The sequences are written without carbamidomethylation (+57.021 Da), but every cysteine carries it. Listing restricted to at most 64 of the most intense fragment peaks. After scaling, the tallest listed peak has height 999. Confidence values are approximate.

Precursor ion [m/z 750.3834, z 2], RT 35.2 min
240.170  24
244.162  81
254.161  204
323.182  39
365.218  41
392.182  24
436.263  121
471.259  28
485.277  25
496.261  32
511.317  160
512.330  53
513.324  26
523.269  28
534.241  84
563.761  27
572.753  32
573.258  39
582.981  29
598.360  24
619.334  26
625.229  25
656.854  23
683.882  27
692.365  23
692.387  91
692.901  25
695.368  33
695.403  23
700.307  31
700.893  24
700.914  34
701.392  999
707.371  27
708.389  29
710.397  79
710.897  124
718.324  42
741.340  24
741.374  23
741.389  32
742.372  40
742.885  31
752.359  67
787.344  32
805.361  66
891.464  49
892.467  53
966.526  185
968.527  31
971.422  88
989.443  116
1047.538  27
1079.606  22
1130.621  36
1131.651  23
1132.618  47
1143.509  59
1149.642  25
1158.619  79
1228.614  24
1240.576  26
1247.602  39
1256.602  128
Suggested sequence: RPS[+79.9663]LPSSPSPGLPK (99%)
Intensity explained: 68%
Protein: Transforming growth factor beta-1-induced transcript 1 protein (TGFB1I1, O43294)
Residues: 135-148
Precursor neutral mass: 1498.752 Da
Order not shown by the fragments: R1-P2, P5-S6, P10-G11, P13-K14
Peak identities:
m/z 244.162: y_2
m/z 254.161: b_2
m/z 323.182: b_3-H3PO4
m/z 365.218: int(PGLP)
m/z 436.263: b_4-H3PO4
m/z 511.317: y_5
m/z 523.269: b_11-H3PO4²⁺
m/z 534.241: b_4
m/z 563.761: b_11-NH3²⁺
m/z 598.360: y_6
m/z 695.403: y_7
m/z 700.307: b_6-H2O
m/z 701.392: prec-H3PO4²⁺
m/z 707.371: b_7-H3PO4
m/z 718.324: b_6
m/z 741.374: prec-H2O²⁺
m/z 787.344: b_7-H2O
m/z 805.361: b_7
m/z 891.464: b_9-H3PO4
m/z 892.467: b_9-H3PO4+i
m/z 966.526: y_10
m/z 971.422: b_9-H2O
m/z 989.443: b_9
m/z 1079.606: y_11
m/z 1143.509: b_11
m/z 1158.619: b_12-H3PO4
m/z 1228.614: y_12-H2O
m/z 1256.602: b_12

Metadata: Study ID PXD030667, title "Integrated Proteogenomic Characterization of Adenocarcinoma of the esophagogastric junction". The biological material was derived from Homo sapiens. Protein cleavage by trypsin. The mass spectrometer used for acquisition was autoflex.